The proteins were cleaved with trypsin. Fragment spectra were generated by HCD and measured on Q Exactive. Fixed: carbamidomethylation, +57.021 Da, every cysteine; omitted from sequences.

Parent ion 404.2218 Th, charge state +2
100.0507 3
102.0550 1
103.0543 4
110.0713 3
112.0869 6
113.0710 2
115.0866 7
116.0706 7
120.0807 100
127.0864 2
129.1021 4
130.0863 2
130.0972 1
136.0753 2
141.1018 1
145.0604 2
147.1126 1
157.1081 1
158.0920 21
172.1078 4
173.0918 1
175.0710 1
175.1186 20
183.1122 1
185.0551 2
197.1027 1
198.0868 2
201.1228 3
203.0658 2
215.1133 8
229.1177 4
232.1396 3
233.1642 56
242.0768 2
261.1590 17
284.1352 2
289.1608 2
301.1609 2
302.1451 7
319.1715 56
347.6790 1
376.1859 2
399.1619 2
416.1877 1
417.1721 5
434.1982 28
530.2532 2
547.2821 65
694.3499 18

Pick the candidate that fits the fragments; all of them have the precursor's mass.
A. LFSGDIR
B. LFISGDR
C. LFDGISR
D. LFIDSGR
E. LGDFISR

Choose D, LFIDSGR.

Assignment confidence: firm
Fragment assignments:
175.1186	y1
232.1396	y2
319.1715	y3
434.1982	y4
547.2821	y5
694.3499	y6
347.6790	y6^2
261.1590	b2
157.1081	y1-H2O
158.0920	y1-NH3
215.1133	y2-NH3
301.1609	y3-H2O
302.1451	y3-NH3
416.1877	y4-H2O
417.1721	y4-NH3
530.2532	y5-NH3
233.1642	a2
145.0604	internal SG
175.0710	internal DS-CO
185.0551	internal DS-H2O
201.1228	internal ID-CO
203.0658	internal DS
229.1177	internal ID
376.1859	internal FID
112.0869	immonium R-NH3
120.0807	immonium F